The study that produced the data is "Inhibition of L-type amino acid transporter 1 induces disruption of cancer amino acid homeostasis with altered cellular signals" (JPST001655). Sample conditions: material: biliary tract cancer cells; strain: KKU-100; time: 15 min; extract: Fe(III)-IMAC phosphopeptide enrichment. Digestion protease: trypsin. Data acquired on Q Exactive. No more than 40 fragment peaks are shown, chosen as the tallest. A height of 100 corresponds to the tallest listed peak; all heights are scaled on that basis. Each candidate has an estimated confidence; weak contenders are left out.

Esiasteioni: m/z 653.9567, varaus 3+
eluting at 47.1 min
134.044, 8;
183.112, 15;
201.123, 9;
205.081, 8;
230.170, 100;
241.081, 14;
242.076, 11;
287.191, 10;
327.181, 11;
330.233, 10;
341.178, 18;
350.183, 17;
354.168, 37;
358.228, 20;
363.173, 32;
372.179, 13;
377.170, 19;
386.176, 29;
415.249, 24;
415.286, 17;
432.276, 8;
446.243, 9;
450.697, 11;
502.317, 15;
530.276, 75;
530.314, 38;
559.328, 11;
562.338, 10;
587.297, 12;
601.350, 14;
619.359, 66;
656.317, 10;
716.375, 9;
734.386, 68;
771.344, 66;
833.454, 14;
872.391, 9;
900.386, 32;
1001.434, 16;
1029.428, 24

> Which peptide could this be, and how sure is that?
{"[+229.1629]-GAGDGS[+79.9663]DEEVDGK[+229.1629]AD": "99%"}

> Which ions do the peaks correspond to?
134.044 [y1+] | 205.081 [y2+] | 230.170 [intact tag] | 287.191 [b1+] | 330.233 [a2+] | 358.228 [b2+] | 415.249 [b3+] | 415.286 [internal-GK[+229.1629]] | 530.276 [b4+] | 530.314 [internal-DGK[+229.1629]] | 562.338 [y3+] | 587.297 [b5+] | 601.350 [y4-H2O+] | 619.359 [y4+] | 656.317 [b6-H3PO4+] | 716.375 [y5-H2O+] | 734.386 [y5+] | 771.344 [b7-H3PO4+] | 833.454 [y6+] | 900.386 [b8-H3PO4+] | 1029.428 [b9-H3PO4+]